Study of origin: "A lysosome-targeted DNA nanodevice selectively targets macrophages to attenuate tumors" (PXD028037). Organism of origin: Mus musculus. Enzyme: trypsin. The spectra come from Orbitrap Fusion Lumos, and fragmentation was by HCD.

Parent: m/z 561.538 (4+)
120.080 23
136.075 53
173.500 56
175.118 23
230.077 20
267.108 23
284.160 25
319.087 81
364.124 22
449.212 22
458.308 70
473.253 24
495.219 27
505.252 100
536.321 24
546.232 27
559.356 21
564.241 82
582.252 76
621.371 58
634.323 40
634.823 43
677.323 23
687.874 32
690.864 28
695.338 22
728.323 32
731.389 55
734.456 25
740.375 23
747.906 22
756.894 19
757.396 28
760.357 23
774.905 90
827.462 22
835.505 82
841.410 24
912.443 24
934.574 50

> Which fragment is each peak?
y1 +R (175.118), y4 +GLL (458.308), y5 +Y (621.371), y6 +L (734.456), y7 +T (835.505), y8 +V (934.574), y9 2+ +H (536.321), y12 2+ +DST (687.874), y13 2+ +S (731.389), y14 2+ +S (774.905), b2 +EH (267.108), b4 +DL (495.219), b5 +S (582.252), b6 +I (695.338), b3-H2O (364.124), b5-H2O (564.241), b6-H2O (677.323), Imm-Y (136.075)

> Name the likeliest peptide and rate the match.
EHDLSISSDSTHVTLYGLLR (0.99)

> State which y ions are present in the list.
y1, y4, y5, y6, y7, y8, y9, y12, y13 and y14.

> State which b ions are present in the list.
b2, b4, b5 and b6.

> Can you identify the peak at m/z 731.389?
Ion y13 2+ is the peak at m/z 731.389: the last 13 residues (SDSTHVTLYGLLR), charge 2+.

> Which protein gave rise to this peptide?
Oxysterol-binding protein-related protein 8 (Osbpl8, B9EJ86), residues 280 to 299.